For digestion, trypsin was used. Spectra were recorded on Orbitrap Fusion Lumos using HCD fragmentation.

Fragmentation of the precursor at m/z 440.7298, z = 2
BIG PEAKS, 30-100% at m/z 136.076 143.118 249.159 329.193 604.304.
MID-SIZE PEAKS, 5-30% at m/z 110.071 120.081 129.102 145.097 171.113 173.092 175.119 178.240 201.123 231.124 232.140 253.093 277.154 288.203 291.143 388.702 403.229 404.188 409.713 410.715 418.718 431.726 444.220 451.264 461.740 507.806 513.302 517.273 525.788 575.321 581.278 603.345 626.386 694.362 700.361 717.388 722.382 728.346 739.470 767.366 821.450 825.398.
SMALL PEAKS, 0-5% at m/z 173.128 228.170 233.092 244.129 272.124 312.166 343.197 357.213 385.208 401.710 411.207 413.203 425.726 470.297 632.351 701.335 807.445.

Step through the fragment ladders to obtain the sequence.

With a charge of 2+, the precursor at m/z 440.7298 amounts to 879.445 Da as a neutral molecule.

y ions, from the C-terminus, starting at water plus a proton (19.018):
y1 175.119: +156.101 = R
y2 288.203: +113.084 = L/I
y3 403.229: +115.026 = D
y5 603.345: +200.116 = a mass that would fit L/I + S, or T + V
y6 717.388: +114.043 = N
Mass difference, last y ion to MH+: 163.06 = Y

Result: YN[200.116 Da]DLR, incomplete where a mass is shown. Each L may be isoleucine.

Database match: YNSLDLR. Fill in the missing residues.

200.116 Da is SL, whose residues add up to 200.116.
Total: 879.445 Da calculated, 879.445 Da from the precursor.

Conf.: strong
Ion assignments:
136.076: imm. Y
175.119: y1
288.203: y2
403.229: y3
431.726: prec-H2O^2
603.345: y5
700.361: y6-NH3
717.388: y6
Probably mixed in: GIVKDIIHDPGR [z=3] - b2 171.113, y2 232.140, y3 329.193, y4 444.220, b5 513.302, y5 581.278, b6 626.386, y6 694.362, b7 739.470, y7 807.445